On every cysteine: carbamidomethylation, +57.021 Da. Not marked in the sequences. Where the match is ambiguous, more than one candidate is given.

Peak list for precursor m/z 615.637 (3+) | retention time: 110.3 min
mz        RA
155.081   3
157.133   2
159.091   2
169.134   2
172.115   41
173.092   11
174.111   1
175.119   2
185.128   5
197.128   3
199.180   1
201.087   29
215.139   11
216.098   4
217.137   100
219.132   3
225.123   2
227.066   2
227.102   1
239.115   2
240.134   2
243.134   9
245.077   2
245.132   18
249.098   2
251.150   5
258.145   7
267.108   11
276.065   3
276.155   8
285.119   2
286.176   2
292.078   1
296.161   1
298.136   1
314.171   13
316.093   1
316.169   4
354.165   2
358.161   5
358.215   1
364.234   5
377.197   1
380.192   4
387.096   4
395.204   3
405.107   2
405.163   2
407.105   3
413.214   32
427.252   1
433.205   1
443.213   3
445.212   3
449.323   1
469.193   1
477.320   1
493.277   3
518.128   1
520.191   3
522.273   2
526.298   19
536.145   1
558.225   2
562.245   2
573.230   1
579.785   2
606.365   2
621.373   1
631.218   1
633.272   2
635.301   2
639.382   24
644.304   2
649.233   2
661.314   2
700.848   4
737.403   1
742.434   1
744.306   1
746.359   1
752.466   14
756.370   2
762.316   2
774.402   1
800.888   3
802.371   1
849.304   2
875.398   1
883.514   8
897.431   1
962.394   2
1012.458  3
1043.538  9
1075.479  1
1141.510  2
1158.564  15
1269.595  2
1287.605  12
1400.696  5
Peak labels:
276.155 y2
413.214 y3
526.298 y4
639.382 y5
752.466 y6
883.514 y7
1043.538 y8
522.273 y8^2
1158.564 y9
579.785 y9^2
1287.605 y10
644.304 y10^2
1400.696 y11
700.848 y11^2
800.888 y13^2
245.132 b2
316.169 b3
445.212 b4
802.371 b7
962.394 b8
258.145 y2-H2O
395.204 y3-H2O
621.373 y5-H2O
1269.595 y10-H2O
635.301 y10-H2O^2
756.370 y12-H2O^2
217.137 a2
157.133 internal IA-CO
173.092 internal AE-CO
185.128 internal IA
201.087 internal AE
215.139 internal EL-CO
225.123 internal EL-H2O
227.066 internal ED-H2O
239.115 internal HE-CO
243.134 internal EL
245.077 internal ED
249.098 internal HE-H2O
251.150 internal LH
267.108 internal HE
276.065 internal DC
292.078 internal CM
296.161 internal IAE-H2O
314.171 internal IAE
358.161 internal LED
358.215 internal MIL
364.234 internal LLH
380.192 internal LHE
387.096 internal EDC-H2O
405.107 internal EDC
405.163 internal CMI
407.105 internal DCM
427.252 internal IAEL
443.213 internal AELE
477.320 internal ILLH
493.277 internal LLHE
520.191 internal DCMI
536.145 internal EDCM
Possible peptides:
* MIAELEDCMILLHEK [99%]
PTMs: only the fixed ones | Chemical formula: C79H133N19O25S3 | Share of listed intensity explained: 81% | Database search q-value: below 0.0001 | Measured neutral mass: 1843.889 Da | Order taken from the database: M1-I2, E14-K15

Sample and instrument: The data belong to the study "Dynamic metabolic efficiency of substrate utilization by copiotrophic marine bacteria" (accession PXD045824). Species in the dataset: Alteromonas macleodii and Ruegeria pomeroyi DSS-3. Sample details: strain: DSS-3; material: cells; medium: acetate. For digestion, trypsin was used. Instrument used: Orbitrap Fusion.